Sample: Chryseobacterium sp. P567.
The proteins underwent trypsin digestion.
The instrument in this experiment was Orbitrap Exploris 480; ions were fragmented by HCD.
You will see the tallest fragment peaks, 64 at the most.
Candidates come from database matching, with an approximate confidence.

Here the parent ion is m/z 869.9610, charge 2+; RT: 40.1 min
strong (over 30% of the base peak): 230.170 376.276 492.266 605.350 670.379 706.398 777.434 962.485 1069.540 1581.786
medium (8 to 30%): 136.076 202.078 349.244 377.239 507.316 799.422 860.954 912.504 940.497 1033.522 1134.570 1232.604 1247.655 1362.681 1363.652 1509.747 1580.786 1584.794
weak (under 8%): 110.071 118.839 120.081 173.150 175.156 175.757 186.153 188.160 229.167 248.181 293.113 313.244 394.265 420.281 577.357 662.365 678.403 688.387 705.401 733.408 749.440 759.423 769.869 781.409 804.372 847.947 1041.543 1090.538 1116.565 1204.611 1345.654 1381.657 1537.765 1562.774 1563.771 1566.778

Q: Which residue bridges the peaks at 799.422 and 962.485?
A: A gap of 163.063 fits tyrosine (Y), residue mass 163.063.

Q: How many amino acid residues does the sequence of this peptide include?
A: 10 residues long.

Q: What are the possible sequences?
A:
1. [TMT6plex]-FDLTAYEYMK[TMT6plex], 99%

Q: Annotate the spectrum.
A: {"b2": 492.266, "whole tag": 230.170, "b7": 1069.540, "y1": 376.276, "b5": 777.434, "y3": 670.379, "y5": 962.485, "b4": 706.398, "b3": 605.350, "y8": 1247.655, "y7": 1134.570, "y2": 507.316, "y6": 1033.522, "b6": 940.497, "y4": 799.422, "b8": 1232.604, "b1": 377.239, "y9": 1362.681, "b9": 1363.652, "precursor-18^2": 860.954, "a1": 349.244, "imm Y": 136.076, "a6": 912.504, "b5-18": 759.423, "a3": 577.357, "a5": 749.440, "a4": 678.403, "a7": 1041.543, "b4-18": 688.387, "a8": 1204.611, "y4-18": 781.409, "imm F": 120.081, "y7-18": 1116.565, "int YE": 293.113}

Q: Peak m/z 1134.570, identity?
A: For m/z 1134.570, the assignment is y7: the last 7 residues (TAYEYMK), charge 1+.

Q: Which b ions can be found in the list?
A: b1, b2, b3, b4, b5, b6, b7, b8 and b9.

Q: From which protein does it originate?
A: 5'-nucleotidase SurE (surE, A0AAD0YXV2, Chryseobacterium indologenes), residues 238 to 247.

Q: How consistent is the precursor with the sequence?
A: m/z calculated: 869.9599. Resulting error: +1.2 ppm.